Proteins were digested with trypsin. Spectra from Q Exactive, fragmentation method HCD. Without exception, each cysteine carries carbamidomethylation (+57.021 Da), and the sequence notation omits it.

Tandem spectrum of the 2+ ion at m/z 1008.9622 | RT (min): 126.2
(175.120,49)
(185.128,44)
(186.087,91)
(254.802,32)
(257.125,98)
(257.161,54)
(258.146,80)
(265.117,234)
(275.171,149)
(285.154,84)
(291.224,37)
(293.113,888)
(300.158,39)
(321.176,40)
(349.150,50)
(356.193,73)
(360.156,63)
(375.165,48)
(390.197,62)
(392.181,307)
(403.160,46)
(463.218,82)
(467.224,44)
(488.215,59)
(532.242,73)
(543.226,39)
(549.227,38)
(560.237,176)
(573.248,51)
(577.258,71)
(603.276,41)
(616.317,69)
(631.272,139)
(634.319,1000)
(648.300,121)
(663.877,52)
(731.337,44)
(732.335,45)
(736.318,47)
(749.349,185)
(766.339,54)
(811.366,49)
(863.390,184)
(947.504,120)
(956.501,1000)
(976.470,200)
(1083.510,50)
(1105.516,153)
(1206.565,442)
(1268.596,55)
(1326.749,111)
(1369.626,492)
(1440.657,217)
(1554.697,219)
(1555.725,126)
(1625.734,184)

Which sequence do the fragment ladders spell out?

The precursor m/z of 1008.9622 at charge 2+ translates to a neutral mass of 2015.910 Da.

y series, reading in from the C-terminus, initial value water plus a proton (19.018):
y2 275.171: +256.153 = possibly K + Q (order not shown)
y3 390.197: +115.026 = D
y5 634.319: +244.122 = possibly F + P, or L/I + M (order not shown)
y6 749.349: +115.030 = D
y7 863.390: +114.041 = N
y8 976.470: +113.080 = L/I
y9 1105.516: +129.046 = E
y10 1206.565: +101.049 = T
y11 1369.626: +163.061 = Y
y12 1440.657: +71.031 = A
y13 1554.697: +114.040 = N
y14 1625.734: +71.037 = A
Spacing between the final y ion and MH+: 391.18 = an unresolved gap

The b ions, taken from the N-terminus, build up from a proton (1.007):
b2 293.113: +292.106 = possibly E + Y (order not shown)
b3 392.181: +99.068 = V
b4 463.218: +71.037 = A
b5 577.258: +114.040 = N
b6 648.300: +71.042 = A
b7 811.366: +163.066 = Y

Partial sequence: [292.106 Da]VANAYTELND[244.122 Da]D[256.153 Da]. Each L may be isoleucine.

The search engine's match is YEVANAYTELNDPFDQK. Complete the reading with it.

292.106 Da is YE, whose residues add up to 292.106.
244.122 Da is PF, whose residues add up to 244.121.
256.153 Da is QK, whose residues add up to 256.154.
Calculated mass 2015.911 Da; observed 2015.910 Da.

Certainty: very high
Fragment assignments:
ion	m/z
internal AN	186.087
internal ANA	257.125
y2-H2O	257.161
y2-NH3	258.146
a2	265.117
y2	275.171
internal VAN	285.154
b2	293.113
internal EVA	300.158
internal NAY	349.150
internal VANA	356.193
internal DPF	360.156
y3	390.197
b3	392.181
b4	463.218
internal PFDQ	488.215
b5-NH3	560.237
b5	577.258
y5-H2O	616.317
b6-NH3	631.272
y5	634.319
b6	648.300
y6-H2O	731.337
y6	749.349
b7	811.366
y7	863.390
y8	976.470
y9	1105.516
y10	1206.565
y11	1369.626
y12	1440.657
y13	1554.697
y14	1625.734